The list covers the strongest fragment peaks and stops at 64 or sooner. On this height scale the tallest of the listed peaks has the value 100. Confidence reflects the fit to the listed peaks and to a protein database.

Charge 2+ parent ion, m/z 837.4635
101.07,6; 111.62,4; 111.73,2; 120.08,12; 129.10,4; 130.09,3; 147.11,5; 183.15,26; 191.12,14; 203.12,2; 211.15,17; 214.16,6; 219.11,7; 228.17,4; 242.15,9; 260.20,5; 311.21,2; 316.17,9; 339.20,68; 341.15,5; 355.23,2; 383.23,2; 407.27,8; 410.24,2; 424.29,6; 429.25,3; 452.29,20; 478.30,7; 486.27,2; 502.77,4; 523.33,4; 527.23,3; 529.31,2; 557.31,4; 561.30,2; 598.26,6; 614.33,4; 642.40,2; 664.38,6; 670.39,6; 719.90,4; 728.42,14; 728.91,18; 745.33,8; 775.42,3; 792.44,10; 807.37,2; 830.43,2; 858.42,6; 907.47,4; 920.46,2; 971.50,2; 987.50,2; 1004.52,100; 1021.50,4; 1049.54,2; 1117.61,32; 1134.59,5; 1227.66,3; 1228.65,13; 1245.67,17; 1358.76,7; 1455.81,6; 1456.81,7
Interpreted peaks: immonium Q = 101.07, immonium F = 120.08, y_1-H2O = 129.10, y_1-NH3 = 130.09, y_1 = 147.11, PL-CO internal = 183.15, a_2 = 191.12, PL internal = 211.15, LQ-CO internal = 214.16, b_2 = 219.11, LQ internal = 242.15, y_2 = 260.20, b_3 = 316.17, PLQ internal = 339.20, PDQ internal = 341.15, LQL internal = 355.23, y_3 = 407.27, b_4 = 429.25, PLQL internal = 452.29, y_4 = 478.30, FPLQ internal = 486.27, y_8^2+ = 502.77, PDQW internal = 527.23, a_5 = 529.31, b_5 = 557.31, PDQWA internal = 598.26, y_10-H2O^2+ = 614.33, a_6 = 642.40, y_5 = 664.38, b_6 = 670.39, y_12-NH3^2+ = 719.90, PDQWAF internal = 745.33, y_6-NH3 = 775.42, y_6 = 792.44, y_7 = 907.47, y_8-NH3 = 987.50, y_8 = 1004.52, y_9 = 1117.61, y_10-H2O = 1227.66, y_10-NH3 = 1228.65, y_10 = 1245.67, y_11 = 1358.76, y_12 = 1455.81, y_12 isotope = 1456.81
First choice: AFPLQLPDQWAFLK 99%
Mods: none | Precursor error: +8.8 ppm | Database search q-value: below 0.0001 | Protein match: Glucose-6-phosphate isomerase (pgi, Q725H4) | Location: 331-344 | Species: Nitratidesulfovibrio vulgaris | Order not fixed by the main ion series: A1-F2

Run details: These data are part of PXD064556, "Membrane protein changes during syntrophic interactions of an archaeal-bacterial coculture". The study's record names Nitratidesulfovibrio vulgaris str. Hildenborough and Methanococcus maripaludis S2. Sample conditions: material: whole cells; medium: CCMA medium, anaerobic, 37 °C; time: stationary phase. Enzymatic digestion was performed using trypsin. Instrument: Orbitrap Exploris 480; fragmentation: HCD.